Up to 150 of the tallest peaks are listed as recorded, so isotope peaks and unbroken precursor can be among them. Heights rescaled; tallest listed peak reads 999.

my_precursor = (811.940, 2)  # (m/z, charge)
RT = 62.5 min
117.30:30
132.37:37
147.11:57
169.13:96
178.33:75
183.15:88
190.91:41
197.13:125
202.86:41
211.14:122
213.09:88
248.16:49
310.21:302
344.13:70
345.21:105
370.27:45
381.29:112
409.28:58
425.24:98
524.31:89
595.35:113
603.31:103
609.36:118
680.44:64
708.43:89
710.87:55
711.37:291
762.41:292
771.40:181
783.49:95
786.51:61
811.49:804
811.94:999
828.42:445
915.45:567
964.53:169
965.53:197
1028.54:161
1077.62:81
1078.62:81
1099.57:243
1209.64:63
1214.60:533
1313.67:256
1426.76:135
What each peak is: 147.11 (y1), 169.13 (a2), 183.15 (int. PL-28), 197.13 (b2), 211.14 (int. PL), 248.16 (y2), 310.21 (b3), 345.21 (y3), 409.28 (b4), 425.24 (int. PLVD), 524.31 (b5), 595.35 (b6), 603.31 (y7), 609.36 (int. PLVDAL), 680.44 (a7), 708.43 (b7), 762.41 (y17^2), 771.40 (y9), 811.94 (prec^2), 828.42 (y10), 915.45 (y11), 1028.54 (y12), 1099.57 (y13), 1214.60 (y14), 1313.67 (y15), 1426.76 (y16)
Proposed peptides:
  VPLVDALSGPAGGGSPTK (0.99)
Modifications: none
Explained intensity: 69%
Bonds covered: 13 of 17
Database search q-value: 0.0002
Measured neutral mass: 1621.865 Da

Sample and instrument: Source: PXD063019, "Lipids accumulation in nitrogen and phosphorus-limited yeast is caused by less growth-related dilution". Organisms in this study: Yarrowia lipolytica and Rhodotorula toruloides. The digest was prepared with trypsin. Precursor fragmentation: HCD.